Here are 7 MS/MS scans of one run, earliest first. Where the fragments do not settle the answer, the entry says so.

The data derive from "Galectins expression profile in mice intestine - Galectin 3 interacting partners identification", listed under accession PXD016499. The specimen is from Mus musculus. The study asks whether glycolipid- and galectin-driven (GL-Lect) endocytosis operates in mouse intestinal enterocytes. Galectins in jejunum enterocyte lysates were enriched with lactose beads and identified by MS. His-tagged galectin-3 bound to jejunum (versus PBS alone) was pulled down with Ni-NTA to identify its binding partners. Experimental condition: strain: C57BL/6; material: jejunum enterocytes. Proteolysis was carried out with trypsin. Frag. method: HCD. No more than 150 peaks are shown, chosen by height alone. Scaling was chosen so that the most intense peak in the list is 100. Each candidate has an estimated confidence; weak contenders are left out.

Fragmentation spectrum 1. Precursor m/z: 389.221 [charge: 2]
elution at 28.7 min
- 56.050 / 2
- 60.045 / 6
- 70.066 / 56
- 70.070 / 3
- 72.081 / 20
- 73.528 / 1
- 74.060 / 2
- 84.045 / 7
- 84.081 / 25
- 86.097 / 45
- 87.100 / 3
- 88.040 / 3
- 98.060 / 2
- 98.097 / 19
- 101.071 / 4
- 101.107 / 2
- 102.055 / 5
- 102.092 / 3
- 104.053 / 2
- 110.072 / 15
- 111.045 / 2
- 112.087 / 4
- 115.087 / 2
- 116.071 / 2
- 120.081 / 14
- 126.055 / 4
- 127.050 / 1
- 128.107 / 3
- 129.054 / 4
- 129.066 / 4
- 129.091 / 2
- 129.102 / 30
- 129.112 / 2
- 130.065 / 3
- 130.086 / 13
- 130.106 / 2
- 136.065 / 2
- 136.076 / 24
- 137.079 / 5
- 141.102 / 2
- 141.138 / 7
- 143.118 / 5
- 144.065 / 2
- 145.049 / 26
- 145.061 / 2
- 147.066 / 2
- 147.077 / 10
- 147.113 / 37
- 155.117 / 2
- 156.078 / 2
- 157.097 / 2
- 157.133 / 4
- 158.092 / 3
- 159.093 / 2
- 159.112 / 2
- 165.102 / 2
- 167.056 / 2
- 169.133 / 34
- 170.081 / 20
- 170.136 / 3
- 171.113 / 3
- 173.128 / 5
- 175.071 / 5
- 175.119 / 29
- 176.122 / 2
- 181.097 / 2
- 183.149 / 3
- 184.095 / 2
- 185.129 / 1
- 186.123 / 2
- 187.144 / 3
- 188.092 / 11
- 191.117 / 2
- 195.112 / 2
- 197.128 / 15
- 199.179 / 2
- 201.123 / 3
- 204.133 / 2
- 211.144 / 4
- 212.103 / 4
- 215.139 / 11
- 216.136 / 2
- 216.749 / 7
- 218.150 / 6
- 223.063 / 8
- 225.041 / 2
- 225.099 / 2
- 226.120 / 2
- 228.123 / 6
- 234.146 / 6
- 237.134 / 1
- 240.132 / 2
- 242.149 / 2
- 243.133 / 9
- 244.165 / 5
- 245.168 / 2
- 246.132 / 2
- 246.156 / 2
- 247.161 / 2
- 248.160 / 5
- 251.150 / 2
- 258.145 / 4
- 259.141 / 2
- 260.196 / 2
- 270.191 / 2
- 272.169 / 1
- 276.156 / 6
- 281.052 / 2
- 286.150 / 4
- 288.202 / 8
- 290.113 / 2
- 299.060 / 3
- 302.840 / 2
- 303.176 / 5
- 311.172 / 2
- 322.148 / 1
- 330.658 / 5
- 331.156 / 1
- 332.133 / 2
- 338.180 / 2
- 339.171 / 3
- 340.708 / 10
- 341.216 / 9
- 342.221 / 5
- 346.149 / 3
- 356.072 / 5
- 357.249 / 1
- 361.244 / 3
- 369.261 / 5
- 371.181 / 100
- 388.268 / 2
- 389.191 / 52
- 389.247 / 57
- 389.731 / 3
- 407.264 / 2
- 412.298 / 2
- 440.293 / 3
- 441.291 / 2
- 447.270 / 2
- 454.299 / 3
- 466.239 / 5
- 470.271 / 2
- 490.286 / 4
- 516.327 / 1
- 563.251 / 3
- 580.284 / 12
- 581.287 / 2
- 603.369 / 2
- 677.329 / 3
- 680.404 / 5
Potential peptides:
1) SSIELTK [low]
2) SSLLTEK [low]
Annotated peaks (best match): 147.11 y(1), 248.16 y(2), 361.24 y(3), 490.29 y(4), 603.37 y(5), 175.07 b(2), 129.10 y(1)-H2O, 130.09 y(1)-NH3, 237.13 y(4)-NH3^2, 60.05 a(1), 147.08 a(2), 74.06 immonium T, 84.05 immonium E-H2O, 84.08 immonium K-NH3, 86.10 immonium L/I, 101.11 immonium K, 102.06 immonium E, 87.10 immonium L/I+i

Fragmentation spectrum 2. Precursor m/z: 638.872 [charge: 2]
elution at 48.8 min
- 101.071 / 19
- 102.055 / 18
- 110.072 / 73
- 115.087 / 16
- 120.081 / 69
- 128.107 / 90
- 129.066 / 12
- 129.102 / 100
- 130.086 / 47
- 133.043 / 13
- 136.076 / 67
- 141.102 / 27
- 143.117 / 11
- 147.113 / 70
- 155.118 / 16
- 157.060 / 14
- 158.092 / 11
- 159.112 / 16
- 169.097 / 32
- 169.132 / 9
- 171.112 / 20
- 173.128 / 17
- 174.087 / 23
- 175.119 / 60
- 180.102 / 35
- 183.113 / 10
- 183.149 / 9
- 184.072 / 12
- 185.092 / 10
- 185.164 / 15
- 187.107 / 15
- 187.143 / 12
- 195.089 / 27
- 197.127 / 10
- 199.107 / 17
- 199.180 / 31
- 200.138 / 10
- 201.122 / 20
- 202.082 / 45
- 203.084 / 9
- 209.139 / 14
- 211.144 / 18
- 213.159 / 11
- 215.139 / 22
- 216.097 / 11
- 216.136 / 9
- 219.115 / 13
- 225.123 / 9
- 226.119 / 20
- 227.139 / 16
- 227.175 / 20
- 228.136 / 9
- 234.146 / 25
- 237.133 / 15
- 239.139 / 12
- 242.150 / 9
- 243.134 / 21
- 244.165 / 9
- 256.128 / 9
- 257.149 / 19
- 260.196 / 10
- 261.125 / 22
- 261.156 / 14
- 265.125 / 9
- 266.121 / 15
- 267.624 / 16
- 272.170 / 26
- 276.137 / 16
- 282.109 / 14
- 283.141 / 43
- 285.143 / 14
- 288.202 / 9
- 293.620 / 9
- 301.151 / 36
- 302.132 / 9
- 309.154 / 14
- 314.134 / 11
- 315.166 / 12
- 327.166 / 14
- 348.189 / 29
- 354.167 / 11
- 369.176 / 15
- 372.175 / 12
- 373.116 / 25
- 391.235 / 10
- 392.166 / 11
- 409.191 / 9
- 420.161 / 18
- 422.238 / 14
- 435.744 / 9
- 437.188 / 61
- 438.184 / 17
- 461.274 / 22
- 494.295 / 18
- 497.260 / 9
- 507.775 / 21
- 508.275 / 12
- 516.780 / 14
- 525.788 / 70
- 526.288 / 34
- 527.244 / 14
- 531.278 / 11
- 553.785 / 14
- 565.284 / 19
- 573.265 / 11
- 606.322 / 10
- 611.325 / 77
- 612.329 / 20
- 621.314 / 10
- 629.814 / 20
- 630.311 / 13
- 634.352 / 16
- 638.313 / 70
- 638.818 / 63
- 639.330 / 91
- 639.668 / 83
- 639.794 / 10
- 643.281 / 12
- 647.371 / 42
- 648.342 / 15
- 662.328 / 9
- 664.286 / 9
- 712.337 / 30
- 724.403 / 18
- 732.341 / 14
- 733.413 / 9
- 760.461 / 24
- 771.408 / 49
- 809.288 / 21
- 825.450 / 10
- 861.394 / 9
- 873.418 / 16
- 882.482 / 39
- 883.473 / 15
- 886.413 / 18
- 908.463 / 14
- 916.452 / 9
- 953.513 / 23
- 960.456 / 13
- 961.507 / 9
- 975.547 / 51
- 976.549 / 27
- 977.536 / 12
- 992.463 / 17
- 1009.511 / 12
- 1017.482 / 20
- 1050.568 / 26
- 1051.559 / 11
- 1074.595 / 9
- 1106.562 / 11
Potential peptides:
1) ILPAGTLPNQPR [high]
Modified residues: none
Annotated peaks: 175.12 y(1), 272.17 y(2), 611.33 y(5), 724.40 y(6), 825.45 y(7), 882.48 y(8), 953.51 y(9), 1050.57 y(10), 525.79 y(10)^2, 227.18 b(2), 158.09 y(1)-NH3, 516.78 y(10)-H2O^2, 199.18 a(2), 101.07 immonium Q, 526.29 y(10)^2+i, 612.33 y(5)+i
Probable second peptide in the scan: NSVSQISVLSGGK, charge 2, m/z 638.35; its peaks: 147.11 y(1), 202.08 b(2), 261.16 y(3), 301.15 b(3), 348.19 y(4), 461.27 y(5), 647.37 y(7), 975.55 y(10)

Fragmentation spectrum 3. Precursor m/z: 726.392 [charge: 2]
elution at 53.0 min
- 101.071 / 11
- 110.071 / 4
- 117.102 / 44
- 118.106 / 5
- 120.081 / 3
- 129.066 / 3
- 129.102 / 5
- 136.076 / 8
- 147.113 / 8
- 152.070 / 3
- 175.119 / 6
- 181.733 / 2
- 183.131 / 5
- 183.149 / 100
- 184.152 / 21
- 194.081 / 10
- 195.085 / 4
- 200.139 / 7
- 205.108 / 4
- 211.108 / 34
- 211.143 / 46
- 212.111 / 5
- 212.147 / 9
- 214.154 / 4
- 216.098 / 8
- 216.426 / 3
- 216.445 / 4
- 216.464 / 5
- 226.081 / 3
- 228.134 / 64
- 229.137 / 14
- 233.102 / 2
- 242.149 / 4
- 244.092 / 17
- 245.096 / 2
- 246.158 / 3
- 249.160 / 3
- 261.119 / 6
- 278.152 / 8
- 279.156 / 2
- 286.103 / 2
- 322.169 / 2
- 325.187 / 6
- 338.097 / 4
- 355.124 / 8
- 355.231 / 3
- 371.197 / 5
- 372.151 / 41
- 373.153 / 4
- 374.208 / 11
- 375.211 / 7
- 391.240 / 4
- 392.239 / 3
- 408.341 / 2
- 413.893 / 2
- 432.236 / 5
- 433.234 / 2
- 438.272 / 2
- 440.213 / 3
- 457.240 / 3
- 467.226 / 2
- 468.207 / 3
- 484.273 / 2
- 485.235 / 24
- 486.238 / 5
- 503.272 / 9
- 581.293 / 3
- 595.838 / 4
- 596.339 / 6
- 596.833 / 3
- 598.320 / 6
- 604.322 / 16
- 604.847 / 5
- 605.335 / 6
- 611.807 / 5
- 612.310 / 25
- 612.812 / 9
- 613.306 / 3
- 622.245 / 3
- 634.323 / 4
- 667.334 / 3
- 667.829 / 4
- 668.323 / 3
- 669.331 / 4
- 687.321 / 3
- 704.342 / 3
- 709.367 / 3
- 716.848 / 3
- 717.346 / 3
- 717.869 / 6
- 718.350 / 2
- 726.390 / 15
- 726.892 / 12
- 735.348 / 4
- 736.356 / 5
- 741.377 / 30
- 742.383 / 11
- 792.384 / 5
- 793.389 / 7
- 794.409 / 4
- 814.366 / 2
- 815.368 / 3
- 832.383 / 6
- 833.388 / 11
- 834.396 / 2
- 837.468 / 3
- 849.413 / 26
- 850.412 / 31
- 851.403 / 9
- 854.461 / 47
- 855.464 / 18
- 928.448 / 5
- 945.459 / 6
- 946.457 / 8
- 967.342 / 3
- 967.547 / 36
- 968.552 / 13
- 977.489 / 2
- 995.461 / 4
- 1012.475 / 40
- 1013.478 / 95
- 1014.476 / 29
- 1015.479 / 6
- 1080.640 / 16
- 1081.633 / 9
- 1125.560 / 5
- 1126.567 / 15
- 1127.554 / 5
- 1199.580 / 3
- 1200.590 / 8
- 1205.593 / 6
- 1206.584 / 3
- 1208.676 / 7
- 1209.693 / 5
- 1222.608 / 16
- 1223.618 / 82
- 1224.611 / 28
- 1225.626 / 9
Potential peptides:
1) NEQLILHTAWAR [high]
Modified residues: none
Annotated peaks: 175.12 y(1), 246.16 y(2), 432.24 y(3), 503.27 y(4), 604.32 y(5), 741.38 y(6), 371.20 y(6)^2, 854.46 y(7), 967.55 y(8), 484.27 y(8)^2, 1080.64 y(9), 1208.68 y(10), 604.85 y(10)^2, 244.09 b(2), 372.15 b(3), 485.24 b(4), 598.32 b(5), 595.84 y(10)-H2O^2, 596.34 y(10)-NH3^2, 226.08 b(2)-H2O, 355.12 b(3)-NH3, 467.23 b(4)-H2O, 468.21 b(4)-NH3, 581.29 b(5)-NH3, 216.10 a(2), 457.24 a(4), 717.87 precursor-NH3^2, 726.39 precursor^2, 355.23 int(QLI), 101.07 immonium Q, 110.07 immonium H, 245.10 b(2)+i, 373.15 b(3)+i, 486.24 b(4)+i, 726.89 precursor^2+i, 742.38 y(6)+i, 855.46 y(7)+i, 968.55 y(8)+i, 1081.63 y(9)+i
Probable second peptide in the scan: VQPIYGGTNEIMK, charge 2, m/z 725.38; its peaks: 147.11 y(1), 228.13 b(2), 278.15 y(2), 325.19 b(3), 438.27 b(4), 634.32 y(5), 849.41 y(8), 1012.48 y(9), 1125.56 y(10), 1222.61 y(11)

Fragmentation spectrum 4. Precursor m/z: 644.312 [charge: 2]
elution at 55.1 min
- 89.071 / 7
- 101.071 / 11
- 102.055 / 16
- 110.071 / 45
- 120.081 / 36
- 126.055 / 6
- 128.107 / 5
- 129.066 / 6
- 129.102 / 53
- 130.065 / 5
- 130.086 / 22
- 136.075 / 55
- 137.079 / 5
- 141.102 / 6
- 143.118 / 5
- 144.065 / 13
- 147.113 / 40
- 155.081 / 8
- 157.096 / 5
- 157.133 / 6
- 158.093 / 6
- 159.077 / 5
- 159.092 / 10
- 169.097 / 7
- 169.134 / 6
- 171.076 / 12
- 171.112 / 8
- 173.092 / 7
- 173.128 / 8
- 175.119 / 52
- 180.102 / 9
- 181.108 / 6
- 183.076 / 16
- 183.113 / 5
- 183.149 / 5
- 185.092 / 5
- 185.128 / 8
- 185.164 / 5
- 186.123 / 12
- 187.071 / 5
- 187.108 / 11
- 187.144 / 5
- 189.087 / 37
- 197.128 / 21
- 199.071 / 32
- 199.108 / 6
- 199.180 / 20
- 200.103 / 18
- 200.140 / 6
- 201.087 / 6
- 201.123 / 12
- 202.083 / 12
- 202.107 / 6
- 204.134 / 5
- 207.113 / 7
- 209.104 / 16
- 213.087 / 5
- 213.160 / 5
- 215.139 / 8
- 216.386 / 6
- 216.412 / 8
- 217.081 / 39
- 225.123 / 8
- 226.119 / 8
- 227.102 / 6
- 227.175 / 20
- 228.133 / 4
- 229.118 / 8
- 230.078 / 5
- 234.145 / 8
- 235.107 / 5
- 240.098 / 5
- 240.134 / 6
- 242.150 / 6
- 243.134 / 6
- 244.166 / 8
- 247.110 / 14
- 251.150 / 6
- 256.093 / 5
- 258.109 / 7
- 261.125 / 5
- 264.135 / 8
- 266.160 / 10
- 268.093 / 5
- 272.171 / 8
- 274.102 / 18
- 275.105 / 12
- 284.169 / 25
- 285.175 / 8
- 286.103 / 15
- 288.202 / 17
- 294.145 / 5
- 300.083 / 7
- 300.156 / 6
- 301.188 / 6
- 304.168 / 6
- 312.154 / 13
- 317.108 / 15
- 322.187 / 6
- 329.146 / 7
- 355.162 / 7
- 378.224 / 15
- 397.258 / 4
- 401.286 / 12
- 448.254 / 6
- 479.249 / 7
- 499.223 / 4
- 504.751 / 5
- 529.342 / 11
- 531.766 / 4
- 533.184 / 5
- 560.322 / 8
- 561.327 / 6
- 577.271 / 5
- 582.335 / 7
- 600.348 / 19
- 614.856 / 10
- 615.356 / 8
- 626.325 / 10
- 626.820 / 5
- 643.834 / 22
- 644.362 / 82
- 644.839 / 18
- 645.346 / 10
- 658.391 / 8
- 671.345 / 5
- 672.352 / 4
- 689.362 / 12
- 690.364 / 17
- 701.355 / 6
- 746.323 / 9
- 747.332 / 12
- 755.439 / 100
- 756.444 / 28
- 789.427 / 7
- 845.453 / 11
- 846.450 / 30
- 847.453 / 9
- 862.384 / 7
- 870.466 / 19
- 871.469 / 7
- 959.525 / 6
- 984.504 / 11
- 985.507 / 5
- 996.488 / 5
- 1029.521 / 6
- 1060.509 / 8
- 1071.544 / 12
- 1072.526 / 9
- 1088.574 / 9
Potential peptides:
1) DTSNDPEQLLR [high]
Modified residues: none
Annotated peaks: 175.12 y(1), 288.20 y(2), 401.29 y(3), 529.34 y(4), 658.39 y(5), 755.44 y(6), 378.22 y(6)^2, 870.47 y(7), 984.50 y(8), 1071.54 y(9), 217.08 b(2), 533.18 b(5), 158.09 y(1)-NH3, 199.07 b(2)-H2O, 286.10 b(3)-H2O, 189.09 a(2), 317.11 int(SND), 355.16 int(PEQ), 101.07 immonium Q, 102.06 immonium E, 756.44 y(6)+i, 871.47 y(7)+i, 985.51 y(8)+i

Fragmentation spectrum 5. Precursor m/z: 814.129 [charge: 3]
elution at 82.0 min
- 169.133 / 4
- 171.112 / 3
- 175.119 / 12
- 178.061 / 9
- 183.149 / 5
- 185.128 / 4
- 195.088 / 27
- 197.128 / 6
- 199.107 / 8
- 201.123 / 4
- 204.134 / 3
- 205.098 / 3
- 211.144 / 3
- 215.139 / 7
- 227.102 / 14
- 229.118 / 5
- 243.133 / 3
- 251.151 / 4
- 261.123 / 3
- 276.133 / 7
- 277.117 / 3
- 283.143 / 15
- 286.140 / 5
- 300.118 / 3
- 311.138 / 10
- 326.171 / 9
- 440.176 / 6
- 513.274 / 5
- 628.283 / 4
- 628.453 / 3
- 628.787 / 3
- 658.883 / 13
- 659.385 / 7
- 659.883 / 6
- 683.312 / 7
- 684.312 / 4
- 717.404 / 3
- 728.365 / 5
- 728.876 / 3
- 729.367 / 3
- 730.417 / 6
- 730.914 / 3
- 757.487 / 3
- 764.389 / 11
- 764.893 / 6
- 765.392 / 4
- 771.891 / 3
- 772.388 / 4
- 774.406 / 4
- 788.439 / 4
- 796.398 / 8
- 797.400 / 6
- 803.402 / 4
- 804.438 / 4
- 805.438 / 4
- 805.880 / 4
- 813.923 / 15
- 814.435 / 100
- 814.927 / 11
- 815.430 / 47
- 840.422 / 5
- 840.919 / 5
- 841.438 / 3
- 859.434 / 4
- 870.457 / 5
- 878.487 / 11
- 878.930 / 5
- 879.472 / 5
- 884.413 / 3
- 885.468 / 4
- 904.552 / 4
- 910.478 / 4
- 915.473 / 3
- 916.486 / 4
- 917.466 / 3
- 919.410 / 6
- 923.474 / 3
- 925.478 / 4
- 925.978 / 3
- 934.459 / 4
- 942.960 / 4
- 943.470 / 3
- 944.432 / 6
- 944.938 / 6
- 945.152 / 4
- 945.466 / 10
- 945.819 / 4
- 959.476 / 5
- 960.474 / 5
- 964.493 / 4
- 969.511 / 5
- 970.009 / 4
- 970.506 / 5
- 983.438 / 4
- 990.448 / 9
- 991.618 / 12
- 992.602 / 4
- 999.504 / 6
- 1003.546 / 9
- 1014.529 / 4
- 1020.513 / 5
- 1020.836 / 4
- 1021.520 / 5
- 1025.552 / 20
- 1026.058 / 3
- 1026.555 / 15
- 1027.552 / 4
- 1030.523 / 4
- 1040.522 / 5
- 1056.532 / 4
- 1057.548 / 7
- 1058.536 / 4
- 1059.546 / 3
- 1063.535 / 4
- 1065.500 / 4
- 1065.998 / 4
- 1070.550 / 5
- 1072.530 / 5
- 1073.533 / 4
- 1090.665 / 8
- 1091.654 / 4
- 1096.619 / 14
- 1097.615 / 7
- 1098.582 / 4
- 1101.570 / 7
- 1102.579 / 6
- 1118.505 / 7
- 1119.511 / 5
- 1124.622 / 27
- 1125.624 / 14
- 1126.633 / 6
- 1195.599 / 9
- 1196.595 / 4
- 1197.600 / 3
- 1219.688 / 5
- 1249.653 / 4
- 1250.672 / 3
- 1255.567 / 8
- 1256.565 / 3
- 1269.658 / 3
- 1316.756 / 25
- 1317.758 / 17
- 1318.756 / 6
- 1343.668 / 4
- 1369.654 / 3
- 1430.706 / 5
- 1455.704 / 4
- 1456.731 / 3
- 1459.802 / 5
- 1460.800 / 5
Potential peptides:
1) NATGPRPALFVPEVSFELLVKR [fairly high]
Modified residues: none
Annotated peaks: 175.12 y(1), 628.45 y(5), 757.49 y(6), 904.55 y(7), 1090.67 y(9), 1219.69 y(10), 1316.76 y(11), 658.88 y(11)^2, 878.49 b(9), 1025.55 b(10), 513.27 b(10)^2, 1124.62 b(11), 1096.62 a(11), 326.17 int(VPE), 659.39 y(11)^2+i, 659.88 y(11)^2+2i, 1026.56 b(10)+i, 1027.55 b(10)+2i, 1097.62 a(11)+i, 1125.62 b(11)+i, 1126.63 b(11)+2i, 1317.76 y(11)+i, 1318.76 y(11)+2i
Probable second peptide in the scan: GHPEPLDLHLGM[+15.9949]FLPTLLHQATEEQQER, charge 4, m/z 813.91; its peaks: 195.09 b(2), 859.43 b(8), 919.41 y(7), 990.45 y(8), 1118.51 y(9), 1255.57 y(10)

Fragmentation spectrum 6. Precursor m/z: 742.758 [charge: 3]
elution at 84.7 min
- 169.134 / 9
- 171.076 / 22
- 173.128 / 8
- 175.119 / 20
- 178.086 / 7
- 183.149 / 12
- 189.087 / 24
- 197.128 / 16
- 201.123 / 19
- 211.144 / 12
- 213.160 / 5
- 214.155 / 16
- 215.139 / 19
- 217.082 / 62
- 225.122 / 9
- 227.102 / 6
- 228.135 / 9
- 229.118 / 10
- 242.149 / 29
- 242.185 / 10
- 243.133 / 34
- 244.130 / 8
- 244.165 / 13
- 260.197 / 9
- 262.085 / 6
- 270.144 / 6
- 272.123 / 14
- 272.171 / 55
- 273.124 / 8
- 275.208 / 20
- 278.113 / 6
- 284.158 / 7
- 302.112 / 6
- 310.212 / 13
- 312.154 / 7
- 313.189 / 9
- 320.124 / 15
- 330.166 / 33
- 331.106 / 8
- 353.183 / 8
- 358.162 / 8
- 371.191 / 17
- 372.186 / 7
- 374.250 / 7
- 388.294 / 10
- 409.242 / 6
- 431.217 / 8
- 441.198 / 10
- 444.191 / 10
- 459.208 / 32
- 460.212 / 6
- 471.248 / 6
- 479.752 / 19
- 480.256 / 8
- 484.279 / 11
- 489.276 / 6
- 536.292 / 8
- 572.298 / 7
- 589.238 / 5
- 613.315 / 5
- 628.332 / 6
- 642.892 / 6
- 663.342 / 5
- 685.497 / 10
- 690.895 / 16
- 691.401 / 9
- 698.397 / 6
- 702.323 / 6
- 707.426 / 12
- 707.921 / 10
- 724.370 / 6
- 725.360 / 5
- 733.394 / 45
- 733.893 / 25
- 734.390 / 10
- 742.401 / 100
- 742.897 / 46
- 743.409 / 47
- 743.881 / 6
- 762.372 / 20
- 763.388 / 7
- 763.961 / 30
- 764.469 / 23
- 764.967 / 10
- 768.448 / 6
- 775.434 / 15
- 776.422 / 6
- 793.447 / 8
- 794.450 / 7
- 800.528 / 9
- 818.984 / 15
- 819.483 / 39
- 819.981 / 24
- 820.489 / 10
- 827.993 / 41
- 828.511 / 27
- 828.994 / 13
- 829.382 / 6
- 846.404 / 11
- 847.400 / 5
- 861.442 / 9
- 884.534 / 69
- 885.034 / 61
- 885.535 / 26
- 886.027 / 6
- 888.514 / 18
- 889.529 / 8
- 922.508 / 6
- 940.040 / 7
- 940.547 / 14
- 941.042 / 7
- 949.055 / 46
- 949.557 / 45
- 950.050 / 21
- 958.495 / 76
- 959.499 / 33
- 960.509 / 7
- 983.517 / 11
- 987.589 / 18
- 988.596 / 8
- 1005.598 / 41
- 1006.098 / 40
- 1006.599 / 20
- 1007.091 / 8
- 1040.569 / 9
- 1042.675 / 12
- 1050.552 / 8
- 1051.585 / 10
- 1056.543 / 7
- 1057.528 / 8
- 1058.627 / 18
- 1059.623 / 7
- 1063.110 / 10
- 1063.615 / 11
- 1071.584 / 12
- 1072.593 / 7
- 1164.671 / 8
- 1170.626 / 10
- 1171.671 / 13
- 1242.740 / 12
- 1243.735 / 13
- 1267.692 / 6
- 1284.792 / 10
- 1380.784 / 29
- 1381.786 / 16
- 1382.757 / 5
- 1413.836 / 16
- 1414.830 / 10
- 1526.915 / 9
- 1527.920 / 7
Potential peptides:
1) TDLEIQIEELNKDLALLKK [high]
Modified residues: none
Annotated peaks: 275.21 y(2), 388.29 y(3), 685.50 y(6), 800.53 y(7), 1042.68 y(9), 1284.79 y(11), 642.89 y(11)^2, 1413.84 y(12), 707.43 y(12)^2, 1526.92 y(13), 763.96 y(13)^2, 827.99 y(14)^2, 884.53 y(15)^2, 949.06 y(16)^2, 1005.60 y(17)^2, 1063.11 y(18)^2, 217.08 b(2), 330.17 b(3), 459.21 b(4), 572.30 b(5), 818.98 y(14)-H2O^2, 819.48 y(14)-NH3^2, 940.04 y(16)-H2O^2, 940.55 y(16)-NH3^2, 312.15 b(3)-H2O, 441.20 b(4)-H2O, 189.09 a(2), 431.22 a(4), 353.18 int(EIQ-H2O), 358.16 int(DLE), 371.19 int(EIQ), 471.25 int(DLEI), 484.28 int(LEIQ), 460.21 b(4)+i, 707.92 y(12)^2+i, 764.47 y(13)^2+i, 764.97 y(13)^2+2i, 819.98 y(14)-NH3^2+i, 820.49 y(14)-NH3^2+2i, 885.03 y(15)^2+i, 885.54 y(15)^2+2i, 941.04 y(16)-NH3^2+i, 949.56 y(16)^2+i, 950.05 y(16)^2+2i, 1006.10 y(17)^2+i, 1006.60 y(17)^2+2i, 1063.62 y(18)^2+i, 1414.83 y(12)+i, 1527.92 y(13)+i
Probable second peptide in the scan: DGVINM[+15.9949]SIPIVLPVSADDKAR, charge 3, m/z 742.73; its peaks: 175.12 y(1), 272.12 b(3), 374.25 y(3), 489.28 y(4), 762.37 y(7), 846.40 b(8), 861.44 y(8), 958.50 y(9), 1056.54 b(10), 1071.58 y(10), 1380.78 y(13)

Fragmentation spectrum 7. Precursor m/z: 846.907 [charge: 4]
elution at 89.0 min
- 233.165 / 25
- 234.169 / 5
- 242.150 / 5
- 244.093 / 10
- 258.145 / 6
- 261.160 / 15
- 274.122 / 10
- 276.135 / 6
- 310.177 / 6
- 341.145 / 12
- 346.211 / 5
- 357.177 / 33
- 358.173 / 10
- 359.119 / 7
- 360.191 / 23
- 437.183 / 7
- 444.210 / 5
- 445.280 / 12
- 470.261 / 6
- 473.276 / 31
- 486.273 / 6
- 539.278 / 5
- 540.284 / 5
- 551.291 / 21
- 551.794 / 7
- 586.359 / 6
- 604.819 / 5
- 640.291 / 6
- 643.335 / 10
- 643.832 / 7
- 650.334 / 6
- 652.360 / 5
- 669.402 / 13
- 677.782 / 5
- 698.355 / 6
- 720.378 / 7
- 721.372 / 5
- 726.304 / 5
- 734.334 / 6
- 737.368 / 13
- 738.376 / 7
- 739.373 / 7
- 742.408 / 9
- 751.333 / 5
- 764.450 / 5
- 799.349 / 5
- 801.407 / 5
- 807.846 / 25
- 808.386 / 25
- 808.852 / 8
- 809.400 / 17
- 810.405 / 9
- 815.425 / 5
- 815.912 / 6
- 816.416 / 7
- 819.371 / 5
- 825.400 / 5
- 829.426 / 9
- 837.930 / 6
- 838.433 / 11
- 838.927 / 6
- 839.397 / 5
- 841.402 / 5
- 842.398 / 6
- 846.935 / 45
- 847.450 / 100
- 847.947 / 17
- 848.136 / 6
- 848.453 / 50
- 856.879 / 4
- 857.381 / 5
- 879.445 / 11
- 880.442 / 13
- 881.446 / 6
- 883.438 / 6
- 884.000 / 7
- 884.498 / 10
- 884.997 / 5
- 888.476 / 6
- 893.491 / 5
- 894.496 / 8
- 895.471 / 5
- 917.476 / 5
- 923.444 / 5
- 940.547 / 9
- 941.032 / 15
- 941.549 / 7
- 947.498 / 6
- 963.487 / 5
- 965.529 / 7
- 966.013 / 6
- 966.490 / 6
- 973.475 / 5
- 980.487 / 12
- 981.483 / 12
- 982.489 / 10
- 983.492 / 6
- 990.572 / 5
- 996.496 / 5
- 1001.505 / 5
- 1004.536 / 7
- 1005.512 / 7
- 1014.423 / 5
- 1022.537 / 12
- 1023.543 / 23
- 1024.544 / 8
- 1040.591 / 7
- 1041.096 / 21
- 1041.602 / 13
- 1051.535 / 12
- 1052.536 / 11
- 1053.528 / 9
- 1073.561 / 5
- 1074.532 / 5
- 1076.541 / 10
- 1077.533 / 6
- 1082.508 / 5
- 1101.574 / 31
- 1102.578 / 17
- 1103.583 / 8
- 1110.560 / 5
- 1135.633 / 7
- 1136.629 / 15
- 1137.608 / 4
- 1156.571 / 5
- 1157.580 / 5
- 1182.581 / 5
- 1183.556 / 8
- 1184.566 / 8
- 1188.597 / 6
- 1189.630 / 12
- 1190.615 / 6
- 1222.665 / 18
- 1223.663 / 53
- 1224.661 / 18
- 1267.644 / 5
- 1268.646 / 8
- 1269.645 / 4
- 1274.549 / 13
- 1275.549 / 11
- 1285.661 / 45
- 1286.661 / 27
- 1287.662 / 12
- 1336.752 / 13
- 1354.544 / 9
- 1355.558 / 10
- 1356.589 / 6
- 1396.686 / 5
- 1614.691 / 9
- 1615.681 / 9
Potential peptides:
1) FILDGWHEM[+15.9949]EPENPLFQPSPSMNNLVAQK [fairly high]
Modified residues: oxidation on M9
Annotated peaks: 346.21 y(3), 445.28 y(4), 917.48 y(8), 1004.54 y(9), 1101.57 y(10), 551.29 y(10)^2, 1188.60 y(11), 1285.66 y(12), 643.34 y(12)^2, 261.16 b(2), 1274.55 b(10), 1614.69 b(13), 807.85 b(13)^2, 258.15 y(2)-NH3, 1267.64 y(12)-H2O, 1268.65 y(12)-NH3, 1396.69 y(13)-NH3, 698.36 y(13)-H2O^2, 799.35 b(13)-NH3^2, 233.17 a(2), 842.40 precursor-H2O^4, 341.15 int(PEN), 486.27 int(PLFQ), 234.17 a(2)+i, 551.79 y(10)^2+i, 643.83 y(12)^2+i, 1102.58 y(10)+i, 1103.58 y(10)+2i, 1269.65 y(12)-NH3+i, 1275.55 b(10)+i, 1286.66 y(12)+i, 1287.66 y(12)+2i, 1615.68 b(13)+i